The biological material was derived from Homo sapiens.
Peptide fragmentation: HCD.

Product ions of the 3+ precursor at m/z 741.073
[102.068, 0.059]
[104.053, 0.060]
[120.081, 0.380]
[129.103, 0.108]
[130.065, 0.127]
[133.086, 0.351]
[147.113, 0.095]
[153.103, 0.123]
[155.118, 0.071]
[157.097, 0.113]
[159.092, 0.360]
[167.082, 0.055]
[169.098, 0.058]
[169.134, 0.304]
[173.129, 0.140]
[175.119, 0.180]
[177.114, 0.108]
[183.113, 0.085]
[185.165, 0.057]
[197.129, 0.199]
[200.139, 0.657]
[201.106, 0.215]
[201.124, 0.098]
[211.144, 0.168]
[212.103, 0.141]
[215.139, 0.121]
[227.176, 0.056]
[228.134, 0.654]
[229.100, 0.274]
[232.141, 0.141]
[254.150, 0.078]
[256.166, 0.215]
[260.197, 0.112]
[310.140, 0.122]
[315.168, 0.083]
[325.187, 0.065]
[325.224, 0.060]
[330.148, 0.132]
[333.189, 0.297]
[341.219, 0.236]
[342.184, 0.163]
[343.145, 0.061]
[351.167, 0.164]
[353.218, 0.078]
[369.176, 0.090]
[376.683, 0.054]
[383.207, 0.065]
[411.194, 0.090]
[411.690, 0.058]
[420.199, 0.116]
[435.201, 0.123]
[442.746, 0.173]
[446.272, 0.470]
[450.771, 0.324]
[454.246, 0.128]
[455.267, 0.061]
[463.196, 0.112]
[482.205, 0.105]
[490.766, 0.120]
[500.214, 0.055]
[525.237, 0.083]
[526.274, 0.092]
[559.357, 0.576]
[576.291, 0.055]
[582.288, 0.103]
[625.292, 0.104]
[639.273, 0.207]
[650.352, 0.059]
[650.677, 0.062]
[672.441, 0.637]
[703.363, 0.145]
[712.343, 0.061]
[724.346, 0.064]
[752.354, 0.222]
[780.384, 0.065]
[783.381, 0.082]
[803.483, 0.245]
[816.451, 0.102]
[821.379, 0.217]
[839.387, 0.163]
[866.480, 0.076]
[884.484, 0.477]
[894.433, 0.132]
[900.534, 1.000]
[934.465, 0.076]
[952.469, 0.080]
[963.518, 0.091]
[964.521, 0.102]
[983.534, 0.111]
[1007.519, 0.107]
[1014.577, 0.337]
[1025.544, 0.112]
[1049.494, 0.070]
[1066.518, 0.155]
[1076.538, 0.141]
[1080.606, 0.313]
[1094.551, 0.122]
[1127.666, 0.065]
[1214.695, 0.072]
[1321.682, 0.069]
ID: VGVPPDSQNLSINPMLLLTGR
Posterior probability: 0.99
Mods: none
Calculated mass: 2220.1936 Da
Cleavages seen: 16 of 20
Observed mass: 2220.197 Da
Interpreted peaks:
104.05,imm(M)
129.10,a2+
157.10,b2+
175.12,y1+
232.14,y2+
254.15,internal GVP
256.17,b3+
310.14,internal PPD
315.17,internal NLS
325.19,internal INP
325.22,a4+
333.19,y3+
342.18,internal PML
343.15,internal NPM
353.22,b4+
446.27,y4+
450.77,y8++
455.27,internal PMLL
559.36,y5+
639.27,internal PPDSQN
672.44,y6+
780.38,b8+
803.48,y7+
894.43,b9+
900.53,y8+
983.53,y18++
1007.52,b10+
1014.58,y9+
1076.54,b11-H2O+
1094.55,b11+
1127.67,y10+
1214.70,y11+
1321.68,b13+